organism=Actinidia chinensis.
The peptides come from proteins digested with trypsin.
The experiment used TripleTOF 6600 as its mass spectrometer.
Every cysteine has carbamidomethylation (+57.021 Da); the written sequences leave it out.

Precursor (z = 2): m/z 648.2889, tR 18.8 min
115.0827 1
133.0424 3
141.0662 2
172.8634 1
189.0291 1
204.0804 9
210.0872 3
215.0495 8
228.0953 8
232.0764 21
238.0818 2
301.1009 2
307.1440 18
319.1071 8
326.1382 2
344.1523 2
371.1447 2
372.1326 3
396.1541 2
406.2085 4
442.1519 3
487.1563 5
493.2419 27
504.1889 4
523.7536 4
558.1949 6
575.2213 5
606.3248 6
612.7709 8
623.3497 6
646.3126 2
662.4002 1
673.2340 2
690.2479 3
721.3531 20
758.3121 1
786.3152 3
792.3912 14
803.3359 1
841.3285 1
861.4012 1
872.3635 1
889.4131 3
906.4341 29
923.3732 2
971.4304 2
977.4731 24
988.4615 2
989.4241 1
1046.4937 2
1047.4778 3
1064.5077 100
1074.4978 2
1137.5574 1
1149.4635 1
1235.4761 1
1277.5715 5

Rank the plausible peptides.
ACSANADISVCK (0.99)

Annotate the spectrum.
1064.5077 -> y10; 906.4341 -> y8; 493.2419 -> y4; 977.4731 -> y9; 232.0764 -> b2; 721.3531 -> y6; 307.1440 -> y2; 792.3912 -> y7; 204.0804 -> a2; 319.1071 -> b3; 612.7709 -> y11^2; 558.1949 -> b6-NH3; 606.3248 -> y5; 575.2213 -> b6; 487.1563 -> b5-NH3; 504.1889 -> b5; 406.2085 -> y3; 523.7536 -> y10-H2O^2; 690.2479 -> b7; 889.4131 -> y8-NH3; 133.0424 -> imm C(cam); 372.1326 -> b4-H2O; 786.3152 -> b8-NH3; 1047.4778 -> y10-NH3; 301.1009 -> b3-H2O; 1046.4937 -> y10-H2O; 673.2340 -> b7-NH3; 971.4304 -> b10-H2O; 803.3359 -> b8; 872.3635 -> b9-H2O; 989.4241 -> b10; 1149.4635 -> b11

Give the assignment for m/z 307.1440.
For m/z 307.1440, the assignment is y2: the last 2 residues (CK), charge 1+.

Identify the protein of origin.
Bifunctional inhibitor/plant lipid transfer protein/seed storage helical domain-containing protein (CEY00_Acc18437, A0A2R6QHK0), residues 124 to 135.